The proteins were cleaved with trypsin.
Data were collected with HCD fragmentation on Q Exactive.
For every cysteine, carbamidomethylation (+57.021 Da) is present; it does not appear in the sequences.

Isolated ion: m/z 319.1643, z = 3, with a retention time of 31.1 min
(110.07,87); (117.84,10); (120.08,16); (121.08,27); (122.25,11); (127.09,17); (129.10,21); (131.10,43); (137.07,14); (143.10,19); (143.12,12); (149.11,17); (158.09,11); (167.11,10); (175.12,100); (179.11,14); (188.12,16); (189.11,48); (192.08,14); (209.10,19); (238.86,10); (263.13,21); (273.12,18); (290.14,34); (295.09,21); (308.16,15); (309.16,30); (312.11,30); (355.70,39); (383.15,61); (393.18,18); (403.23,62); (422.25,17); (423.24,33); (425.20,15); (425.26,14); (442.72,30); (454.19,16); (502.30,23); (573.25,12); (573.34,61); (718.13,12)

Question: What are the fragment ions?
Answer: 110.07 -> H immonium, 158.09 -> y_1-NH3, 175.12 -> y_1, 192.08 -> b_3²⁺, 355.70 -> y_6²⁺, 383.15 -> b_3, 454.19 -> b_4, 502.30 -> y_4, 573.34 -> y_5

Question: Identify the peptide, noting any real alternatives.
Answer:
1) MNHAIDVR | fairly confident
2) MNHAIVDR | doubtful

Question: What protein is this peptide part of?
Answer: Predicted protein (PHYPADRAFT_102232, A9U4Z5), residues 423 to 430.

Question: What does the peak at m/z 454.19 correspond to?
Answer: Identity of m/z 454.19: b_4 - the first 4 residues (MNHA), charge 1+.